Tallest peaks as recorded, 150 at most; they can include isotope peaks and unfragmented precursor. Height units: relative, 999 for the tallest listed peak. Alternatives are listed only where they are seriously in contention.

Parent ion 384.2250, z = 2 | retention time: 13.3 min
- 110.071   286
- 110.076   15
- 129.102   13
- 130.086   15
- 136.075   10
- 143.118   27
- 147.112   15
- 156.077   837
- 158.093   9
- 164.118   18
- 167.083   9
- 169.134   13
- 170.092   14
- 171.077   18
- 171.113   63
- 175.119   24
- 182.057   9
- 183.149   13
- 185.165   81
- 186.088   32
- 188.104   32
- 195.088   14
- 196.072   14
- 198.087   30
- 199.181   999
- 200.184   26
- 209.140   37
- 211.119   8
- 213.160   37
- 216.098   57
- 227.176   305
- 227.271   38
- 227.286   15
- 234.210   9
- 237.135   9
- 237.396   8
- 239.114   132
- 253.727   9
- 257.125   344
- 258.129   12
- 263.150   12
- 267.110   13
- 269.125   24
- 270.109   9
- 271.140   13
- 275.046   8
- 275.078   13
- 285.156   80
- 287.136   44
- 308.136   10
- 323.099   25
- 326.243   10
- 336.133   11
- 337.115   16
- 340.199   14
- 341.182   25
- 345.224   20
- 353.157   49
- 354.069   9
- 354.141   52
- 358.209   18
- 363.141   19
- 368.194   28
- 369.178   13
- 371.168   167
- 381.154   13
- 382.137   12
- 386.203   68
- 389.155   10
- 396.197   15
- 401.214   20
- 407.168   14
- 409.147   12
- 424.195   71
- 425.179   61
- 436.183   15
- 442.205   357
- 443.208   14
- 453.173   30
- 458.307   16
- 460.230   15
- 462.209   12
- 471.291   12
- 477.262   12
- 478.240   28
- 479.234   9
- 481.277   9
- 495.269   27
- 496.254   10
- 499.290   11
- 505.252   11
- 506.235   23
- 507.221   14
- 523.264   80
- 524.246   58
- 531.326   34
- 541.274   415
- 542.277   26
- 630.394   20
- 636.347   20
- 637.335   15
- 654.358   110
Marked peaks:
156.08  y1
257.13  y2
371.17  y3
442.21  y4
541.27  y5
271.14  y5^2
654.36  y6
227.18  b2
326.24  b3
239.11  y2-H2O
353.16  y3-H2O
354.14  y3-NH3
424.20  y4-H2O
425.18  y4-NH3
523.26  y5-H2O
524.25  y5-NH3
636.35  y6-H2O
637.34  y6-NH3
199.18  a2
143.12  internal VA-CO
158.09  internal AN-CO
171.11  internal VA
185.17  internal LV-CO
186.09  internal AN
188.10  internal NT-CO
198.09  internal NT-H2O
213.16  internal LV
216.10  internal NT
269.13  internal ANT-H2O
285.16  internal VAN
287.14  internal ANT
386.20  internal VANT
110.07  immonium H
200.18  a2 M+1
258.13  y2 M+1
443.21  y4 M+1
542.28  y5 M+1
Interpretation: LLVANTH
Confidence in the match: 99%
Mods: none | Chemical formula: C34H58N10O10 | Theoretical neutral mass: 766.4337 Da | Error: +2.2 ppm | Intensity explained: 83% | Bonds covered: 6 of 6 | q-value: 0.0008 | Observed mass: 766.435 Da | Peptide ends: one end was not made by the enzyme

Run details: Peptides were produced with trypsin as the protease. Fragmentation by HCD.